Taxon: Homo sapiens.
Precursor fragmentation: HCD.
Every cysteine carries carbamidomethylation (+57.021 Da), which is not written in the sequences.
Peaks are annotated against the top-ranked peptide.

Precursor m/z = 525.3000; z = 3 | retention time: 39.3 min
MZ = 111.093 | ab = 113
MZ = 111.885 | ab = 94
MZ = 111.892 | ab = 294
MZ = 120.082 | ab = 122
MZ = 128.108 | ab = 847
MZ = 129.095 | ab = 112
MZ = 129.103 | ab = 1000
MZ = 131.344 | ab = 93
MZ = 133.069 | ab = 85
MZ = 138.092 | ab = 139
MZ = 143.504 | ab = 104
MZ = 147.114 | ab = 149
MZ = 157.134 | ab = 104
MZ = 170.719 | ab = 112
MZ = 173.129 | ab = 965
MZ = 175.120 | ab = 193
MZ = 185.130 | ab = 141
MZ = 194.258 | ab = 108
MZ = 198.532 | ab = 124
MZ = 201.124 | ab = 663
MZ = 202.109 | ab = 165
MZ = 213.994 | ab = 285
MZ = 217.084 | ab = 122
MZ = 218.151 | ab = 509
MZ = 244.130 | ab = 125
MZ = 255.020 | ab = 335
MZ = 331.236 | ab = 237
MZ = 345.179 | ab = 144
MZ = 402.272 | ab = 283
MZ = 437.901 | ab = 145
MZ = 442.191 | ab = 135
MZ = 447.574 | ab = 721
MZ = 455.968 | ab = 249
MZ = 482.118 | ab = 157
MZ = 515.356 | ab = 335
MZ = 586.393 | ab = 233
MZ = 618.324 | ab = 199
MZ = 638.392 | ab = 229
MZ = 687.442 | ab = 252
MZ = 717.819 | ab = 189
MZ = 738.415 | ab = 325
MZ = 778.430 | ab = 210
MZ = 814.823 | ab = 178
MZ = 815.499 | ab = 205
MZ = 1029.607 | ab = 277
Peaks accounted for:
| m/z | ion |
|---|---|
| 147.114 | y_1 |
| 218.151 | y_2 |
| 331.236 | y_3 |
| 402.272 | y_4 |
| 515.356 | y_5 |
| 586.393 | y_6 |
| 687.442 | y_7 |
| 815.499 | y_8 |
| 201.124 | b_2 |
| 129.103 | y_1-H2O |
| 173.129 | a_2 |
| 345.179 | int(SEK) |
ID: VTSEKDVQTALALAK
Match confidence: 99%
Modified residues: none
Formula: C68H120N18O24
Calculated monoisotopic mass: 1572.8723 Da
Precursor error: +3.7 ppm
Matched intensity: 42%
Bonds covered: 9 of 14
From protein: 3-hydroxyacyl-CoA dehydrogenase type-2 (HSD17B10, Q99714)
Location: 65-79
Measured neutral mass: 1572.878 Da